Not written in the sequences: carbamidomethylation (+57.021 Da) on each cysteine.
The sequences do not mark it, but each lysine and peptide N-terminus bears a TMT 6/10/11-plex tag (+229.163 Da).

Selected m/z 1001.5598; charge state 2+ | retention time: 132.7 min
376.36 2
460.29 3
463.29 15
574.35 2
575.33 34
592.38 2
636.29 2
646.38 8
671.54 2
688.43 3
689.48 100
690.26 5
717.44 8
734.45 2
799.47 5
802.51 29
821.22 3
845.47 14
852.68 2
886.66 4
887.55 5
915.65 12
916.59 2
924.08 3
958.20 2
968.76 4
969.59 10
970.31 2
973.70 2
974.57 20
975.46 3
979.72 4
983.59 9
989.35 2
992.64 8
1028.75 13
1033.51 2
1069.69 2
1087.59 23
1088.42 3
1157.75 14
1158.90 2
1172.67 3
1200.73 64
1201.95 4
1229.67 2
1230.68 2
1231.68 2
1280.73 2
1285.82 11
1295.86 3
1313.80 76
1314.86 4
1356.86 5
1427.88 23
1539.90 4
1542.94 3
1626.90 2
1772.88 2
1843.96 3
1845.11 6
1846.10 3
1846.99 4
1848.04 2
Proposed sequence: TEDAAQELLLPESK [almost certain, 99%]
Elemental formula: C82[13C]8H150N18[15N]2O30 | Monoisotopic mass: 2001.1036 Da | Backbone bonds with an ion: 12 of 13 | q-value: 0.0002 | From protein: E3 ubiquitin-protein ligase RNF213 (RNF213, Q63HN8) | Species: Homo sapiens | Neutral mass: 2001.105 Da | Residues the ladder does not order: T1-E2
Explained peaks: y1 376.36, y2 463.29, y3 592.38, y4 689.48, y5 802.51, y6 915.65, y7 1028.75, y8 1157.75, y9 1285.82, y10 1356.86, y11 1427.88, y12 1542.94, b2 460.29, b3 575.33, b4 646.38, b5 717.44, b6 845.47, b7 974.57, b8 1087.59, b9 1200.73, b10 1313.80, b12 1539.90, b13 1626.90, y3-H2O 574.35, y4-H2O 671.54, b8-H2O 1069.69, b10-H2O 1295.86, a9 1172.67, p-H2O++ 992.64, y6 isotope 916.59, b7 isotope 975.46, b8 isotope 1088.42, y8 isotope 1158.90, b10 isotope 1314.86

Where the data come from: Sampled organism(s): Homo sapiens. Conditions of this sample: run type: fraction series; strain: Jurkat; material: cells; health: T-cell acute lymphoblastic leukemia cell line; time: 4 hours; tmt channels: vehicle (DMSO) x3, ALV1 1 µM, ALV2 1 µM; fraction: 24. Enzyme used for proteolysis: trypsin. Fragmentation: CID; instrument: Orbitrap Fusion Lumos. Fragment masses are of low resolution, good to about 0.5 m/z.